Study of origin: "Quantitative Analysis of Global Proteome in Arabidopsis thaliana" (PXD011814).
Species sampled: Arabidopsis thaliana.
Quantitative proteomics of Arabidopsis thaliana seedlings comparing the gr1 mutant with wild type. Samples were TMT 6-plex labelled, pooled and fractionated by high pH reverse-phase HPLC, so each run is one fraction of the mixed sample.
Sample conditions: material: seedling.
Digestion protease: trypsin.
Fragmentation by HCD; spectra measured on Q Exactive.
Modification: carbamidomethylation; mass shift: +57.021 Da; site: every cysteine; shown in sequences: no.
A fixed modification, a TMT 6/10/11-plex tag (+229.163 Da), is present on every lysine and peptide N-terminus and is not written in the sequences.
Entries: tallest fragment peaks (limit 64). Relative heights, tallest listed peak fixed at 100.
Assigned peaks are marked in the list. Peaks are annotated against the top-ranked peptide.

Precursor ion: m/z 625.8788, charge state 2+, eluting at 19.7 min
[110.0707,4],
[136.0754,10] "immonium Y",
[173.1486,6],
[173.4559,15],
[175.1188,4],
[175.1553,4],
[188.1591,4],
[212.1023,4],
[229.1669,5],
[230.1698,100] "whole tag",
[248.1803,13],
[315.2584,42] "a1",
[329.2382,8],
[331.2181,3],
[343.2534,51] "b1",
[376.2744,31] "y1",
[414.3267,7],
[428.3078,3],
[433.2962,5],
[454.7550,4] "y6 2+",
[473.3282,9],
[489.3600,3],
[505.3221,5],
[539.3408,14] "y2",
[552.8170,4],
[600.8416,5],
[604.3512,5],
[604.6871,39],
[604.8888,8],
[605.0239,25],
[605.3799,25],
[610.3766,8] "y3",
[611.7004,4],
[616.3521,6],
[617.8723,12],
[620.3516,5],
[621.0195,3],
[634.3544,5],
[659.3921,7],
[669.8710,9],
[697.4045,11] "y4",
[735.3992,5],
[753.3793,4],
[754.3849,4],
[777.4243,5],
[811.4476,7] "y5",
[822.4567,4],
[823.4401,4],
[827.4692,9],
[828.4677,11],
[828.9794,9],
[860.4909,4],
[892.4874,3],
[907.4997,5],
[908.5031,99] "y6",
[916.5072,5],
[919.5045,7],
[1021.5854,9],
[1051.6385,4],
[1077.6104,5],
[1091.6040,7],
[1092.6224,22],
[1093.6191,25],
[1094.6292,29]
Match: IPNSAYK (firm)
Mods: only the fixed ones
Precursor mass error: -0.5 ppm
Intensity explained: 46%
Bond coverage: 6 of 6
Order taken from the database: none